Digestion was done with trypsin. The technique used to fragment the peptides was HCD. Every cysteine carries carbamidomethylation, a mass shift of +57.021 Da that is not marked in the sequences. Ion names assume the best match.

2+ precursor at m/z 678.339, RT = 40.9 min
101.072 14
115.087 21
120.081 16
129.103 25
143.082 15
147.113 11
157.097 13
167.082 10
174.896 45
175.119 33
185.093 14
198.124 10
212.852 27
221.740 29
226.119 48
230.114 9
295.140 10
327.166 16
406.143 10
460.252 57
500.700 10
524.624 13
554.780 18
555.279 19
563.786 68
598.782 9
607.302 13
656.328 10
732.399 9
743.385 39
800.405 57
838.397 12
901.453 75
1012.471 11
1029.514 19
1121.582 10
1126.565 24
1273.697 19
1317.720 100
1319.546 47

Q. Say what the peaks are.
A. 175.119 (y1); 460.252 (y4); 743.385 (y6); 800.405 (y7); 901.453 (y8); 1029.514 (y9); 1126.565 (y10); 563.786 (y10^2); 607.302 (y11^2); 143.082 (b2); 230.114 (b3); 327.166 (b4); 554.780 (y10-H2O^2); 115.087 (a2); 157.097 (int SP-CO); 167.082 (int SP-H2O); 185.093 (int SP); 198.124 (int PQ-CO); 226.119 (int PQ); 101.072 (immonium Q); 555.279 (y10-H2O^2 isotope)

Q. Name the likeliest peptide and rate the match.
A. AASPQTGPWPSTR
Estimated confidence: confident

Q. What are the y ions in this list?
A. y1, y4, y6, y7, y8, y9, y10 and y11.

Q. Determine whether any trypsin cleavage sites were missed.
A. Zero.

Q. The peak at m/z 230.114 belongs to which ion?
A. That's b3 at m/z 230.114, in other words the first 3 residues (AAS), charge 1+.